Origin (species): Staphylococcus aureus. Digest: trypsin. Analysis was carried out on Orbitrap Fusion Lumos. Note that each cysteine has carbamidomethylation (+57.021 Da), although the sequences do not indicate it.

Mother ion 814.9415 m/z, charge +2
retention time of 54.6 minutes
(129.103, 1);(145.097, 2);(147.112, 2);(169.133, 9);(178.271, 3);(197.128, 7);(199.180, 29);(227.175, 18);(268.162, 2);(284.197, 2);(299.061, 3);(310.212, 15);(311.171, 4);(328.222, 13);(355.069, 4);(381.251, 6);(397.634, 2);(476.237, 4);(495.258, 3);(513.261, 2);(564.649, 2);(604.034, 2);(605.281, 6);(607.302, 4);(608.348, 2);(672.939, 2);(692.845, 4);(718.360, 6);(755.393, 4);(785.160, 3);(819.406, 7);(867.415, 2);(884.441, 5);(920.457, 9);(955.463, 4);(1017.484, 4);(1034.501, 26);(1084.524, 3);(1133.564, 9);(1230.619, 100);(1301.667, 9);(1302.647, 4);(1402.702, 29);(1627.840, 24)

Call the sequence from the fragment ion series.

The precursor m/z of 814.9415 at charge 2+ translates to a neutral mass of 1627.868 Da.

y ions, from the C-terminus, starting at water plus a proton (19.018):
y1 147.112: +128.094 = K
y(n) 476.237: +329.125 = an unresolved gap
y(n) 605.281: +129.044 = E
y(n) 718.360: +113.079 = L/I
y(n) 819.406: +101.046 = T
y(n) 920.457: +101.051 = T
y(n) 1034.501: +114.044 = N
y(n) 1133.564: +99.063 = V
y(n) 1230.619: +97.055 = P
y(n) 1301.667: +71.048 = A
y(n) 1402.702: +101.035 = T
From the last y ion to the whole peptide (MH+): 226.17 = a mass that would fit L/I + L/I

Reading from the N-terminal end, the b series starts at a proton (1.007):
b2 227.175: +226.168 = a mass that would fit L/I + L/I
b3 328.222: +101.047 = T

That gives <gap 226.168>TAPVNTTLE<gap 329.125>K; these steps do not settle the rest. Read L as L or I.

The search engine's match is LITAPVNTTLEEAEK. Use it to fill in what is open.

LI accounts for the 226.168 gap (calc. 226.168).
EAE accounts for the 329.125 gap (calc. 329.122).
Its calculated mass is 1627.867 Da, and the precursor gives 1627.868.

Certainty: confident
Explained peaks:
* 147.112 = y1 +K
* 476.237 = y4 +EAE
* 605.281 = y5 +E
* 718.360 = y6 +L
* 819.406 = y7 +T
* 920.457 = y8 +T
* 1034.501 = y9 +N
* 1133.564 = y10 +V
* 1230.619 = y11 +P
* 1301.667 = y12 +A
* 1402.702 = y13 +T
* 227.175 = b2 +LI
* 328.222 = b3 +T
* 129.103 = y1-H2O
* 1017.484 = y9-NH3
* 607.302 = y11-NH3++
* 692.845 = y13-H2O++
* 310.212 = b3-H2O
* 381.251 = b4-H2O
* 199.180 = a2
* 169.133 = internal PV-CO
* 197.128 = internal PV
* 311.171 = internal PVN